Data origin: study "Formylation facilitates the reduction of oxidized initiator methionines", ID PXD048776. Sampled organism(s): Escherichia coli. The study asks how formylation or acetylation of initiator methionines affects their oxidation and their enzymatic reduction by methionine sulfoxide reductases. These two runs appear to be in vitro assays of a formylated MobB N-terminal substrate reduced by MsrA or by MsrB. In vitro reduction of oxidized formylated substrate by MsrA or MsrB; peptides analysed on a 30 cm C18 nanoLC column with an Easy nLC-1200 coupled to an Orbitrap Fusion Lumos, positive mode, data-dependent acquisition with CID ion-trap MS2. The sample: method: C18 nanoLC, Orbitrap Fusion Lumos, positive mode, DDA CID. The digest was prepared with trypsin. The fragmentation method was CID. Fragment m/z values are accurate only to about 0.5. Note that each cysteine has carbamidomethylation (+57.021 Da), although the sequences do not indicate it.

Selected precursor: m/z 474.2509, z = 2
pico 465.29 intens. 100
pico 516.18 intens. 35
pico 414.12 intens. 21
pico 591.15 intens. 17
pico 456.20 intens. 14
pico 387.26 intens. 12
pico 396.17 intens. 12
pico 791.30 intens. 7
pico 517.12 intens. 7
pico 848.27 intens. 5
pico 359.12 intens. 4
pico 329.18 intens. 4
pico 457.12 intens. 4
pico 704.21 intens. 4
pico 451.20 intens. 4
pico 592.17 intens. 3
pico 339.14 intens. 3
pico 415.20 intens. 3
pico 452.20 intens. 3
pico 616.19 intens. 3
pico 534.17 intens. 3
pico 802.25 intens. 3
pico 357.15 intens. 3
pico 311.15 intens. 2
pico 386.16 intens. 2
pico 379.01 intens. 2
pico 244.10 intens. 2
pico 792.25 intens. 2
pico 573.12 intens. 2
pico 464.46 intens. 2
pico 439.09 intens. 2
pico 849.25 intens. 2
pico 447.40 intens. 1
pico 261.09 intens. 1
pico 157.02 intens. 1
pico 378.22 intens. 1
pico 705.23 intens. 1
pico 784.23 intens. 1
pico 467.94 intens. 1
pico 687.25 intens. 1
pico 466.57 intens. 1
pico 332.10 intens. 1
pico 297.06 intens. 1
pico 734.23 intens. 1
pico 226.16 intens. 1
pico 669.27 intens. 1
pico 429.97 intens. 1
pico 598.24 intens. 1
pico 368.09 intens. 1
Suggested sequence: VGSLGW[Oxidation]ANK (confidence 0.90)
Molecular formula: C42H66N12O13
Theoretical neutral mass: 946.4872 Da
Precursor mass error: +0.0 ppm
Share of listed intensity explained: 77%
Cleavages seen: 6 of 8
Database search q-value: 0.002
Protein match: Outer membrane porin C (ompC, Q8XE41)
Organism: Escherichia coli
Neutral mass: 946.487 Da
Labelled peaks:
329.18 a4
339.14 b4-H2O
357.15 b4
386.16 a5
387.26 y7-H2O++
396.17 b5-H2O or y7++
414.12 b5
415.20 b5 13C
465.29 prec-H2O++
516.18 y4-H2O
534.17 y4
591.15 y5
592.17 y5 13C
616.19 b6
704.21 y6
705.23 y6 13C
791.30 y7
792.25 y7 13C
848.27 y8
849.25 y8 13C